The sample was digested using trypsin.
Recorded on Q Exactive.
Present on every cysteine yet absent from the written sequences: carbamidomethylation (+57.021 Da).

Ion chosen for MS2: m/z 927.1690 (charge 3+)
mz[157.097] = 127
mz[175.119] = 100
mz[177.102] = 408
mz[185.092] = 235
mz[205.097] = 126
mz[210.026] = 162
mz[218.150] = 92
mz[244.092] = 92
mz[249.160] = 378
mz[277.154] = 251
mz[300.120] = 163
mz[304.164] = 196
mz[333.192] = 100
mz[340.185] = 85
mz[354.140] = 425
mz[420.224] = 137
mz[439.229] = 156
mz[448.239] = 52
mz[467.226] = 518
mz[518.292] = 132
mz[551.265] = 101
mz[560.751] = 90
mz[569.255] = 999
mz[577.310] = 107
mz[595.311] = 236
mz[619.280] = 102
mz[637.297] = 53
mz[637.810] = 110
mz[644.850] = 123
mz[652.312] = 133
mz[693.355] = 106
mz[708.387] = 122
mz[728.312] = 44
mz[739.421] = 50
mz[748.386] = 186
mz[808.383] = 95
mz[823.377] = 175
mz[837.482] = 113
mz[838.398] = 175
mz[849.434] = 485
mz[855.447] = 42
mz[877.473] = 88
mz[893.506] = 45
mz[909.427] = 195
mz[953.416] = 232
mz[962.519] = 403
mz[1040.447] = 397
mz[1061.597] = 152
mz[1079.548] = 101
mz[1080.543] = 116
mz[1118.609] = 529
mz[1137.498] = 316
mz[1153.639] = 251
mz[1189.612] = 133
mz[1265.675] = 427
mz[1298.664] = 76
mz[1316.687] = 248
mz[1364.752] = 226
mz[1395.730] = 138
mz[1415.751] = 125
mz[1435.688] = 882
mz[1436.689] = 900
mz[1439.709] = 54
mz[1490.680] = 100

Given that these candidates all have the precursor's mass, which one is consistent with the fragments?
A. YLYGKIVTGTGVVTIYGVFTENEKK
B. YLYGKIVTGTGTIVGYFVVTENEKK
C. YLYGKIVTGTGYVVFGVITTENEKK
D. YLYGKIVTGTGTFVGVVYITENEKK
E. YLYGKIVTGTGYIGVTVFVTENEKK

Candidate C: YLYGKIVTGTGYVVFGVITTENEKK.

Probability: 99%
Matched peaks: a2+ = 249.160, b2+ = 277.154, b5-H2O++ = 304.164, y4+ = 518.292, b11++ = 577.310, b13++ = 708.387, y6+ = 748.386, b7+ = 837.482, y7+ = 849.434, y8+ = 962.519, y9+ = 1061.597, y10+ = 1118.609, b11+ = 1153.639, y11+ = 1265.675, b12-H2O+ = 1298.664, b12+ = 1316.687, y12+ = 1364.752, b13+ = 1415.751